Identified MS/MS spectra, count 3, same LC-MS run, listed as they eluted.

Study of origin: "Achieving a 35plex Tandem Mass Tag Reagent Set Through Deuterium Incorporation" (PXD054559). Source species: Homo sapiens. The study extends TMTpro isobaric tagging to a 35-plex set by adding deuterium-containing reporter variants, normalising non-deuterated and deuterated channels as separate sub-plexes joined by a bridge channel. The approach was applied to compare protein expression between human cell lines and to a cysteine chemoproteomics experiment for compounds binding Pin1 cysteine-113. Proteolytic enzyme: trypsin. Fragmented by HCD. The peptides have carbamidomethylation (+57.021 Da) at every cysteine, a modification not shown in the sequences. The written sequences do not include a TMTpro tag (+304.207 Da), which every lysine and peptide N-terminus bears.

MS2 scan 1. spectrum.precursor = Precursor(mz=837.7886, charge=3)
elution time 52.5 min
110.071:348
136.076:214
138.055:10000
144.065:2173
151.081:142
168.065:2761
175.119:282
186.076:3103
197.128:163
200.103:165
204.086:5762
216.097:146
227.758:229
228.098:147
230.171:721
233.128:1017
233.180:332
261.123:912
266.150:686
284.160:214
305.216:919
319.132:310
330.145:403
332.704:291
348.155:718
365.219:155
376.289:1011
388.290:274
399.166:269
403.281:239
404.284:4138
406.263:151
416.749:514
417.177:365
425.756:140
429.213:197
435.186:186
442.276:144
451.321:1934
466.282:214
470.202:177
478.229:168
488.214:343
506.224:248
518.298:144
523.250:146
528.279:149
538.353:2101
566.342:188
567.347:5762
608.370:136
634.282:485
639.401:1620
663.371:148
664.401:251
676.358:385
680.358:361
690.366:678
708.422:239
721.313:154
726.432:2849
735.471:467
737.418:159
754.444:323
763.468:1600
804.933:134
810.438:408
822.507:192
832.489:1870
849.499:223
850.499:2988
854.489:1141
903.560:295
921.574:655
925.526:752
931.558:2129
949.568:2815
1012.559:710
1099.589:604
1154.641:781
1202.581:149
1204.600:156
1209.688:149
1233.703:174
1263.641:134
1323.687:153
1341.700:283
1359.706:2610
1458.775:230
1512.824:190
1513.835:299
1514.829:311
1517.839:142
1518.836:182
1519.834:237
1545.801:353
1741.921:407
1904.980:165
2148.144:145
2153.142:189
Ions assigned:
y1 451.321
y2 538.353
y3 639.401
y4 726.432
y5 854.489
y6 925.526
y7 1012.559
y8 1099.589
y10 1359.706
y10++ 680.358
y11 1458.775
y12 1545.801
y14 1741.921
y15 1904.980
b1 404.284
b2 567.347
b3 664.401
b4 763.468
b5 850.499
b6 949.568
b8 1209.688
y4-H2O 708.422
y10-H2O 1341.700
b5-H2O 832.489
b6-H2O 931.558
a1 376.289
a4 735.471
a5 822.507
a6 921.574
oxonium HexNAc fragment 138.055
oxonium HexNAc fragment 144.065
oxonium HexNAc-2H2O 168.065
oxonium HexNAc-H2O 186.076
oxonium HexNAc 204.086
Y0++ 1154.641
int. PV 197.128
int. AQ 200.103
int. QS 216.097
int. YP-CO 233.128
int. YP 261.123
int. PVS-H2O 266.150
int. PVS 284.160
int. PYS-H2O 330.145
int. PYS 348.155
int. PYSS 435.186
int. PYSSA 506.224
int. PYSSAQ 634.282
imm. Y 136.076
cleaved tag 305.216
Peptide: VYPVSVPYSSAQSTSK plus O-linked sugar of composition HexNAc1 (+203.079 Da), site not determined (highly likely)

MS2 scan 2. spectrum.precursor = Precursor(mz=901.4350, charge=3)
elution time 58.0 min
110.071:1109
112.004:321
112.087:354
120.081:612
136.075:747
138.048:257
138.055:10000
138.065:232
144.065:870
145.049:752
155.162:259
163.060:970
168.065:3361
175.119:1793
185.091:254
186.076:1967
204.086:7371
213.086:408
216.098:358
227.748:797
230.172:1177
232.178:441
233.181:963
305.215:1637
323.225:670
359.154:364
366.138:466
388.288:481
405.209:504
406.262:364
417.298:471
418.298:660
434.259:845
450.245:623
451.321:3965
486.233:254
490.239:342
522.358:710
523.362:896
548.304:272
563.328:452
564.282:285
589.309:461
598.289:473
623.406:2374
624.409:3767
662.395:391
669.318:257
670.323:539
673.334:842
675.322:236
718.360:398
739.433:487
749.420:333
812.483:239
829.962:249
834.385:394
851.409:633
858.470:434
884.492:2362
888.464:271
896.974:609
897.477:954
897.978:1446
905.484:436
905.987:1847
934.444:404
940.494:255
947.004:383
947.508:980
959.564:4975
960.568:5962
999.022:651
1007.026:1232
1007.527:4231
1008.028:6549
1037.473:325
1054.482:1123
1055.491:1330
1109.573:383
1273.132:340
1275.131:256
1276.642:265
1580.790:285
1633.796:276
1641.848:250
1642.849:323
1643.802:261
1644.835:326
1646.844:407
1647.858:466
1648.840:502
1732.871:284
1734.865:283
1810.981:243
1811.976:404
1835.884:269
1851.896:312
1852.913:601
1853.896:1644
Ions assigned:
y1 175.119
y4 450.245
y5 563.328
y6 662.395
y9 959.564
b1 434.259
b2 548.304
b5 851.409
b4-H2O 718.360
b5-NH3 834.385
a1 406.262
oxonium HexNAc fragment 138.055
oxonium HexNAc fragment 144.065
oxonium HexNAc-2H2O 168.065
oxonium HexNAc-H2O 186.076
oxonium HexNAc 204.086
oxonium HexHexNAc 366.138
Y0++ 905.484
Y1++ 1007.026
imm. R-NH3 112.087
imm. F 120.081
cleaved tag 305.215
y9 isotope 960.568
Peptide: EN(+892.32)TSDPSLVIAFGR (highly likely)

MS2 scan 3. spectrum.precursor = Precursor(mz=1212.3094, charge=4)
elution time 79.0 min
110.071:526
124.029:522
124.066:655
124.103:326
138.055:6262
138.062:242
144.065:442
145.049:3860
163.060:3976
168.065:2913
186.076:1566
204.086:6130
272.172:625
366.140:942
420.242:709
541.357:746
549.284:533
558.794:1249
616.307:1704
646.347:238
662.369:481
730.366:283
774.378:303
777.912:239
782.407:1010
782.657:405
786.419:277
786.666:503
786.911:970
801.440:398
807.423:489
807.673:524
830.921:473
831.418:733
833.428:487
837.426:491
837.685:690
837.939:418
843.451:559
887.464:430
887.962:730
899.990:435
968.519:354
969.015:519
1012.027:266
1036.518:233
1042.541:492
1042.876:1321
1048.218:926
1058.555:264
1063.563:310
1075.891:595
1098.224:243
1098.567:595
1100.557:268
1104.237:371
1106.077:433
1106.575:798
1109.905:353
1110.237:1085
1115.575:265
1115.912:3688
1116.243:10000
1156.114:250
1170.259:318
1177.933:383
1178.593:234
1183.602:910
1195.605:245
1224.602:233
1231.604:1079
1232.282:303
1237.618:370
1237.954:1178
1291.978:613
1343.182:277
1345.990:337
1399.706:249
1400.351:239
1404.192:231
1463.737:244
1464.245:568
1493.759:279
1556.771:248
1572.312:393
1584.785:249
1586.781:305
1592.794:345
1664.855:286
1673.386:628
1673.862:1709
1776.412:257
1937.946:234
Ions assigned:
y2 272.172
y4 541.357
y6 801.440
y9++ 558.794
y10 1231.604
y10++ 616.307
y12++ 730.366
y13++ 786.911
y14++ 843.451
y15++ 899.990
y16++ 968.519
y17++ 1012.027
y19++ 1106.077
b1 420.242
b2 549.284
b3 662.369
b5 833.428
y9-H2O 1098.567
oxonium HexNAc fragment 138.055
oxonium HexNAc fragment 144.065
oxonium HexNAc-2H2O 168.065
oxonium HexNAc-H2O 186.076
oxonium HexNAc 204.086
oxonium HexHexNAc 366.140
Y0++++ 786.419
Y2++++ 887.962
Y0+++ 1048.218
Y1+++ 1115.912
Y2+++ 1183.602
Y3+++ 1237.618
imm. H 110.071
Y0++++ isotope 786.666
y16++ isotope 969.015
y19++ isotope 1106.575
Y1+++ isotope 1116.243
Y3+++ isotope 1237.954
Peptide: DEIGN(+1702.58)VSTSHLLILDDSVEMEIRPR picked at isotope +1 (highly likely)